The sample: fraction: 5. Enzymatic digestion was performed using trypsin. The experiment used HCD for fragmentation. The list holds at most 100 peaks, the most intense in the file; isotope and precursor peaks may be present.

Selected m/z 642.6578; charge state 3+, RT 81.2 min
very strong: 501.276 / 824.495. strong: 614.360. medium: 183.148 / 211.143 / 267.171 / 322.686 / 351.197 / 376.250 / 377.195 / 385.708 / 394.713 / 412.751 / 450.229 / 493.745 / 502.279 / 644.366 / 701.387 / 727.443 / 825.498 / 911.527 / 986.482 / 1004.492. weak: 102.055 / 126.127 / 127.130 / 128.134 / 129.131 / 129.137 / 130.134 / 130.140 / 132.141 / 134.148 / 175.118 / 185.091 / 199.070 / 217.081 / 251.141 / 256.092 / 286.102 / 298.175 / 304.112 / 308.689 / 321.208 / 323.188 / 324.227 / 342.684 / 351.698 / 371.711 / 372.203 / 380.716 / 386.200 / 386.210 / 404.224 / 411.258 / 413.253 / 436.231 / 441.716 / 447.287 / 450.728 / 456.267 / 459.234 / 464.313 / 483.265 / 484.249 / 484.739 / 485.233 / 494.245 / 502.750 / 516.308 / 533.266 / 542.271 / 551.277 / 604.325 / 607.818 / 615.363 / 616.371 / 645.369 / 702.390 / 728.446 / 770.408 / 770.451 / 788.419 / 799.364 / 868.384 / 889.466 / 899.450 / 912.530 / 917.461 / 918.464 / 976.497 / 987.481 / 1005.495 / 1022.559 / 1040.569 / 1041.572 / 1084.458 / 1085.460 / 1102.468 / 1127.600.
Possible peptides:
- (tmtpro)-AAS(ph)QGSESPLLPTQR (confident, 99%)
PTMs: a TMTpro tag on the N-terminus and phosphorylation on S3 | Molecular formula: C72[13C]7H134N21[15N]2O30P | Monoisotopic mass: 1924.9580 Da | Mass error: -3.3 ppm | Explained intensity: 71% | Cleavages seen: 11 of 14 | Measured neutral mass: 1924.952 Da
Peak identities: 175.118 -> y1, 404.224 -> y3, 501.276 -> y4, 251.141 -> y4^2, 614.360 -> y5, 727.443 -> y6, 824.495 -> y7, 412.751 -> y7^2, 911.527 -> y8, 456.267 -> y8^2, 1040.569 -> y9, 1127.600 -> y10, 376.250 -> b1, 447.287 -> b2, 799.364 -> b5, 1102.468 -> b8, 386.210 -> y3-H2O, 483.265 -> y4-H2O, 484.249 -> y4-NH3, 1022.559 -> y9-H2O, 516.308 -> b3-H3PO4, 644.366 -> b4-H3PO4, 701.387 -> b5-H3PO4, 788.419 -> b6-H3PO4, 868.384 -> b6-H2O, 917.461 -> b7-H3PO4, 1004.492 -> b8-H3PO4, 1084.458 -> b8-H2O, 183.148 -> internal PL-CO, 185.091 -> internal SP, 199.070 -> internal SE-H2O, 211.143 -> internal PL, 217.081 -> internal SE, 286.102 -> internal SES-H2O, 298.175 -> internal SPL, 304.112 -> internal SES, 324.227 -> internal PLL, 411.258 -> internal SPLL, 102.055 -> imm E, 126.127 -> reporter, 127.130 -> reporter, 128.134 -> reporter, 129.131 -> reporter, 129.137 -> reporter, 130.134 -> reporter, 130.140 -> reporter, 132.141 -> reporter, 134.148 -> reporter, 413.253 -> y7^2 isotope, 502.279 -> y4 isotope, 615.363 -> y5 isotope, 616.371 -> y5 2nd isotope, 645.369 -> b4-H3PO4 isotope, 702.390 -> b5-H3PO4 isotope, 728.446 -> y6 isotope, 825.498 -> y7 isotope, 912.530 -> y8 isotope, 918.464 -> b7-H3PO4 isotope, 1005.495 -> b8-H3PO4 isotope, 1041.572 -> y9 isotope, 1085.460 -> b8-H2O isotope